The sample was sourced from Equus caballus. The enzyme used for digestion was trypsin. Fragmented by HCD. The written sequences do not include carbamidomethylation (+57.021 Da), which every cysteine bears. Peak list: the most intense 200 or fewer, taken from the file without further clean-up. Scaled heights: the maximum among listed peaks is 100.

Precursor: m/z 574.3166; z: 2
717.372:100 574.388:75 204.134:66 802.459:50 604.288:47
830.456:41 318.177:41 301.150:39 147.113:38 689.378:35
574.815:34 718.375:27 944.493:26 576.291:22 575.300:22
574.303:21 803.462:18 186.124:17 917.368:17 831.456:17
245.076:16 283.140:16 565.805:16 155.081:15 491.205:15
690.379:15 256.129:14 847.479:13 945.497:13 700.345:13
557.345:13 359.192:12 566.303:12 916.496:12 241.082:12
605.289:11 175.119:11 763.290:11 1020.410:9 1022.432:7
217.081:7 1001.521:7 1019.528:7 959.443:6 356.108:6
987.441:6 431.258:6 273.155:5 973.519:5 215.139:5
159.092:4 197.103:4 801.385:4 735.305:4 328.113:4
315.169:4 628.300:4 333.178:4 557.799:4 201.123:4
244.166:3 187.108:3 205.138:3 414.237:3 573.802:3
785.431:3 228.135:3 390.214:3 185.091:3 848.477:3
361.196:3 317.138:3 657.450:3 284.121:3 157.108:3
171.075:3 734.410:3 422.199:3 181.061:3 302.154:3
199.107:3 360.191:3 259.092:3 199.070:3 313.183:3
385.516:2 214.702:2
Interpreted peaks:
y1 +K 147.113
y2 +G 204.134
y3 +N 318.177
y4 +L 431.258
b2 +RC 317.138
b4 +SS 491.205
b5 +I 604.288
b6 +L 717.372
b6++ 359.192
b7 +L 830.456
b8 +N 944.493
b9 +G 1001.521
y2-H2O 186.124
y2-NH3 187.108
y3-NH3 301.150
y4-NH3 414.237
y9-H2O 973.519
b6-NH3 700.345
a5 576.291
a6 689.378
a7 802.459
p-NH3++ 565.805
internal-SI 201.123
internal-LN 228.135
y2 iso1 205.138
y3-NH3 iso1 302.154
p-NH3++ iso1 566.303
b5 iso1 605.289
a6 iso1 690.379
b6 iso1 718.375
a7 iso1 803.462
b7 iso1 831.456
b8 iso1 945.497
Candidate: RCSSILLNGK [secure, 99%]
Molecular formula: C47H86N16O15S | Theoretical neutral mass: 1146.6179 Da | Bonds covered: 7 of 9 | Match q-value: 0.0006 | Taxon: Equus caballus | Observed mass: 1146.619 Da | Specificity: one end was not made by the enzyme | Residues whose order the peaks leave open: R1-C2